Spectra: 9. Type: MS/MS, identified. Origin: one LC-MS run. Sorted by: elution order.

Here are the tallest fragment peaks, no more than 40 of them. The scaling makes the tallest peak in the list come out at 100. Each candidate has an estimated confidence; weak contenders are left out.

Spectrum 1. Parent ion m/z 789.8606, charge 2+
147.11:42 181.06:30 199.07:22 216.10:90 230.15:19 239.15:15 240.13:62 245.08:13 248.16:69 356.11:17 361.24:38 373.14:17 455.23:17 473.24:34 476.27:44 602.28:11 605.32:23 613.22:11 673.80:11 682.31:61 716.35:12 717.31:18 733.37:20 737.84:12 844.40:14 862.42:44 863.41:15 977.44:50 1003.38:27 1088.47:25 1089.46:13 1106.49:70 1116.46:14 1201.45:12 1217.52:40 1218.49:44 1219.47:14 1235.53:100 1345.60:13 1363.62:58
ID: SQKEEDEQEDLTK (confident)
Calculated mass: 1577.7057 Da
Intensity explained: 80%
Backbone bonds with an ion: 11 of 12
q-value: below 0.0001
Source protein: SWI/SNF complex subunit SMARCC1 (SMARCC1, Q92922)
Residues the ladder does not order: S1-Q2
Ion assignments: y1+ at 147.11, b2-NH3+ at 199.07, b2+ at 216.10, y2-H2O+ at 230.15, int ED at 245.08, y2+ at 248.16, y3+ at 361.24, int DEQ at 373.14, b4-H2O+ at 455.23, b4+ at 473.24, y4+ at 476.27, b5+ at 602.28, y5+ at 605.32, y11-NH3++ at 673.80, y11++ at 682.31, y6-NH3+ at 716.35, b6+ at 717.31, y6+ at 733.37, y12-NH3++ at 737.84, y7-H2O+ at 844.40, y7+ at 862.42, y8+ at 977.44, y9-H2O+ at 1088.47, y9-NH3+ at 1089.46, y9+ at 1106.49, b10-NH3+ at 1201.45, y10-H2O+ at 1217.52, y10+ at 1235.53, y11-H2O+ at 1345.60, y11+ at 1363.62

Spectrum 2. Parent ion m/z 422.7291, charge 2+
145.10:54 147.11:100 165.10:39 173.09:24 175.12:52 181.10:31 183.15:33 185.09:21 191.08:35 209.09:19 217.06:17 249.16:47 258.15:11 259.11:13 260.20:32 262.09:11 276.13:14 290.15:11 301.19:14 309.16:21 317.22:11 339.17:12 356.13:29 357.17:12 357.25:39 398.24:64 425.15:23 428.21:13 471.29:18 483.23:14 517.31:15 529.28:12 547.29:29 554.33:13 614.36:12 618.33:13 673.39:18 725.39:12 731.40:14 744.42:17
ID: (ac)-AALKEDR (probable)
Calculated mass: 843.4450 Da
Intensity explained: 14%
Backbone bonds with an ion: 5 of 6
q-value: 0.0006
Source protein: RNA polymerase II elongation factor ELL (ELL, P55199)
Residues the ladder does not order: K4-E5
Ion assignments: y1+ at 175.12, b2+ at 185.09, y2+ at 290.15, y4-H2O+ at 529.28, y4+ at 547.29, y6+ at 731.40

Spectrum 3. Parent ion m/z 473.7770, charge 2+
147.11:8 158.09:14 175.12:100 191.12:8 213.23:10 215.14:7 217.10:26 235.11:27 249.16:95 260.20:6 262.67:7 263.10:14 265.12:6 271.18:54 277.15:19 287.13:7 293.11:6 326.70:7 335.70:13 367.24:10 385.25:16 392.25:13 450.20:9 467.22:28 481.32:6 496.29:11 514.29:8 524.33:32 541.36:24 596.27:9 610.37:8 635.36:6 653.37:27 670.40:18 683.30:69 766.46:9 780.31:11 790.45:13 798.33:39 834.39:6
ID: YIEPLRR (confident)
Calculated mass: 945.5396 Da
Intensity explained: 56%
Backbone bonds with an ion: 4 of 6
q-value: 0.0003
Source protein: Mediator of RNA polymerase II transcription subunit 15 (MED15, Q96RN5)
Residues the ladder does not order: P4-R6
Ion assignments: y1-NH3+ at 158.09, y1+ at 175.12, a2+ at 249.16, y4-NH3++ at 262.67, y4++ at 271.18, b2+ at 277.15, y5-H2O++ at 326.70, y5++ at 335.70, int PLR at 367.24, y6++ at 392.25, int EPLR at 496.29, y4-NH3+ at 524.33, y4+ at 541.36, y5-NH3+ at 653.37, y5+ at 670.40, y6-NH3+ at 766.46

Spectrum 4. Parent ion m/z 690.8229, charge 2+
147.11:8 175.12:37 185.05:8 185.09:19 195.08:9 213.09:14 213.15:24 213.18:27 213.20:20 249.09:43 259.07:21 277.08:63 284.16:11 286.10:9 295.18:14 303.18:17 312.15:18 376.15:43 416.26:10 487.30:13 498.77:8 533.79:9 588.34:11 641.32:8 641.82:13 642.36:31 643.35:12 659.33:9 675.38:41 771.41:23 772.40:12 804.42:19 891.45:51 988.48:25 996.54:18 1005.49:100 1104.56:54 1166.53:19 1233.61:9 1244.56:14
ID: M(ox)EVNSESTALQR (confident)
Calculated mass: 1379.6351 Da
Intensity explained: 62%
Backbone bonds with an ion: 11 of 11
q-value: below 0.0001
Source protein: Mediator of RNA polymerase II transcription subunit 13-like (MED13L, Q71F56)
Residues the ladder does not order: none
Ion assignments: y1+ at 175.12, b2-CH4SO+ at 213.09, a2+ at 249.09, b2-H2O+ at 259.07, b2+ at 277.08, y2+ at 303.18, b3-CH4SO+ at 312.15, b3+ at 376.15, y3+ at 416.26, y4+ at 487.30, y5+ at 588.34, y6+ at 675.38, y7+ at 804.42, y8+ at 891.45, y9+ at 1005.49, y10+ at 1104.56, y11+ at 1233.61

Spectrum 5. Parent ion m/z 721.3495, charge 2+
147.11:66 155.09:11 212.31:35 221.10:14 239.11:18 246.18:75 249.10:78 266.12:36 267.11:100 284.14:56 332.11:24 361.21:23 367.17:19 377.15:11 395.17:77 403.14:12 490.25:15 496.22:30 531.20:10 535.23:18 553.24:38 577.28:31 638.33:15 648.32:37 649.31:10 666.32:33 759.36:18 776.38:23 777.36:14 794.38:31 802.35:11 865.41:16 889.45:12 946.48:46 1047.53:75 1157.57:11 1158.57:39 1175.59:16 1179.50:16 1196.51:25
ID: (ac)-SHQTGIQASEDVK (confident)
Calculated mass: 1440.6845 Da
Intensity explained: 85%
Backbone bonds with an ion: 11 of 12
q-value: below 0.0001
Source protein: Twinfilin-1 (TWF1, Q12792)
Residues the ladder does not order: S1-H2
Ion assignments: y1+ at 147.11, a2+ at 239.11, y2+ at 246.18, b2-H2O+ at 249.10, int HQ at 266.12, b2+ at 267.11, int SED at 332.11, y3+ at 361.21, a3+ at 367.17, b3-H2O+ at 377.15, b3+ at 395.17, int ASED at 403.14, y4+ at 490.25, b4+ at 496.22, b5-H2O+ at 535.23, b5+ at 553.24, y5+ at 577.28, y6+ at 648.32, b6+ at 666.32, y7-NH3+ at 759.36, y7+ at 776.38, b7+ at 794.38, b8+ at 865.41, y8+ at 889.45, y9+ at 946.48, y10+ at 1047.53, y11-NH3+ at 1158.57, y11+ at 1175.59, b11-NH3+ at 1179.50, b11+ at 1196.51

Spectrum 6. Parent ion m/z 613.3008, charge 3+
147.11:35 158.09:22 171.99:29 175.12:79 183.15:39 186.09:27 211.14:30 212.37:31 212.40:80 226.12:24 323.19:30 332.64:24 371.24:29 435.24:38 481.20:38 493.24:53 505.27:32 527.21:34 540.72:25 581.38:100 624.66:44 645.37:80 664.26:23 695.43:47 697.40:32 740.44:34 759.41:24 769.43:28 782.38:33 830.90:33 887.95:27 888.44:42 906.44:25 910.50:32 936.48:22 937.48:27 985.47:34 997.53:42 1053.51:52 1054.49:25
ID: LPGQEDHSSQNPLIM(ox)R (probable)
Calculated mass: 1836.8788 Da
Intensity explained: 38%
Backbone bonds with an ion: 5 of 15
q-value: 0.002
Source protein: Transcription factor 20 (TCF20, Q9UGU0)
Residues the ladder does not order: L1-P2, G3-Q10, P12-L13, I14-M15
Ion assignments: y1-NH3+ at 158.09, y1+ at 175.12, a2+ at 183.15, b2+ at 211.14, y5++ at 323.19, y3-CH4SO+ at 371.24, y3+ at 435.24, int PGQED at 527.21, y5-CH4SO+ at 581.38, y5+ at 645.37, int PGQEDH at 664.26, y6+ at 759.41, y9-CH4SO+ at 997.53

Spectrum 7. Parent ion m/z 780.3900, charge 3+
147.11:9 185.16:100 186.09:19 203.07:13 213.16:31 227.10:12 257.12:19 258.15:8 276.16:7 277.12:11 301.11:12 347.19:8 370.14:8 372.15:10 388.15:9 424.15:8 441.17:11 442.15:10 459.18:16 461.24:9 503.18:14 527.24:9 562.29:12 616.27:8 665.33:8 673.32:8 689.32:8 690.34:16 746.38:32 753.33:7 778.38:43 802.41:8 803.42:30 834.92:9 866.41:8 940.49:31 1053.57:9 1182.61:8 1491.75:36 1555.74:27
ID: LVSDGQALPEM(ox)EIHLQTNAEK (confident)
Calculated mass: 2338.1475 Da
Intensity explained: 85%
Backbone bonds with an ion: 14 of 20
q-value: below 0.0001
Source protein: Heat shock protein 75 kDa, mitochondrial (TRAP1, Q12931)
Residues the ladder does not order: L1-V2, S3-A7, P9-E10
Ion assignments: y1+ at 147.11, a2+ at 185.16, int GQ at 186.09, int SD at 203.07, b2+ at 213.16, int PE at 227.10, int GQA at 257.12, y2-H2O+ at 258.15, y2+ at 276.16, int DGQ at 301.11, y3+ at 347.19, int DGQA at 372.15, int SDGQ at 388.15, y4+ at 461.24, int PEM(ox)E at 503.18, y5+ at 562.29, int PEM(ox)EI at 616.27, y11++ at 665.33, y6-NH3+ at 673.32, y6+ at 690.34, y13-CH4SO++ at 746.38, int PEM(ox)EIH at 753.33, y13++ at 778.38, y7+ at 803.42, y14++ at 834.92, y8+ at 940.49, y9+ at 1053.57, y10+ at 1182.61, y13-CH4SO+ at 1491.75, y13+ at 1555.74

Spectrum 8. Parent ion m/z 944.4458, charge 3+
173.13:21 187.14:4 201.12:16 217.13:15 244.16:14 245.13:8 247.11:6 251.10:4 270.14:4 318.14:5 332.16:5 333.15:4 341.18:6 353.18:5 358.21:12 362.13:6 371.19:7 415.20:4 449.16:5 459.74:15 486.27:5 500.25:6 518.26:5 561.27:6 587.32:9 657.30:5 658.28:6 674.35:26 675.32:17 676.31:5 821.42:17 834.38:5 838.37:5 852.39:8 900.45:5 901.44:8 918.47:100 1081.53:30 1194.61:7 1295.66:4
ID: SLSTFMNAFTASDYTLYPFSTQNPK (confident)
Calculated mass: 2830.3160 Da
Intensity explained: 82%
Backbone bonds with an ion: 12 of 24
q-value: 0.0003
Source protein: Presequence protease, mitochondrial (PITRM1, Q5JRX3)
Residues the ladder does not order: S1-L2, S3-A8, F9-Y14, P24-K25
Ion assignments: a2+ at 173.13, b2+ at 201.12, int PF-CO at 217.13, y2+ at 244.16, int PF at 245.13, b3-H2O+ at 270.14, int PFS at 332.16, int NAF at 333.15, y3-NH3+ at 341.18, y3+ at 358.21, b4-H2O+ at 371.19, y8++ at 459.74, y4+ at 486.27, b5-H2O+ at 518.26, int PFSTQ at 561.27, y5+ at 587.32, y6+ at 674.35, y7+ at 821.42, b8-H2O+ at 834.38, b8+ at 852.39, y8-H2O+ at 900.45, y8-NH3+ at 901.44, y8+ at 918.47, y9+ at 1081.53, y10+ at 1194.61, y11+ at 1295.66

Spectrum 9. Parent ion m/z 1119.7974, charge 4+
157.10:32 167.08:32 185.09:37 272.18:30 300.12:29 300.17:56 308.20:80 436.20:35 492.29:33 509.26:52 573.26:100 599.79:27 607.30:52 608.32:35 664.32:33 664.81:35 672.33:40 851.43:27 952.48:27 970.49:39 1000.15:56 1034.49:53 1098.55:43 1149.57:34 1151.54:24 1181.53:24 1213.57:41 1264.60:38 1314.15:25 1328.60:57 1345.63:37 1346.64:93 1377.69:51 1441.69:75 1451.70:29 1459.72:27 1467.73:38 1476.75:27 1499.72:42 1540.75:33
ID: LWESMSTQAFLPSPPLPSDMLTYTELVLDDQGQLVHM(ox)NR (probable)
Calculated mass: 4475.1487 Da
Intensity explained: 70%
Backbone bonds with an ion: 12 of 38
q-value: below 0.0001
Source protein: Acetyl-CoA carboxylase 1 (ACACA, Q13085)
Residues the ladder does not order: L1-W2, E3-F10, L11-S13, P14-L26, G32-L34, M37-R39
Ion assignments: int PS-CO at 157.10, int PS-H2O at 167.08, int PS at 185.09, a2+ at 272.18, int PSD at 300.12, b2+ at 300.17, int PPL at 308.20, y3+ at 436.20, y4-CH4SO+ at 509.26, y4+ at 573.26, int PPLPSD at 607.30, y5+ at 672.33, y8+ at 970.49, y26+++ at 1000.15, y9+ at 1098.55, y10-CH4SO+ at 1149.57, b10+ at 1181.53, y10+ at 1213.57, y11-CH4SO+ at 1264.60, y11+ at 1328.60, y12-CH4SO+ at 1377.69, y12+ at 1441.69, y26-CH4SO++ at 1467.73, y13-CH4SO+ at 1476.75, y26++ at 1499.72, y13+ at 1540.75

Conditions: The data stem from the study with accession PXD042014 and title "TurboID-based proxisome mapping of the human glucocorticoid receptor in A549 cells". The specimen is from Homo sapiens. Conditions of this sample: strain: A549; material: cells; extract: streptavidin pull-down of biotinylated proteins. The proteins had been digested by trypsin. MS instrument: Q Exactive HF | fragmentation: HCD.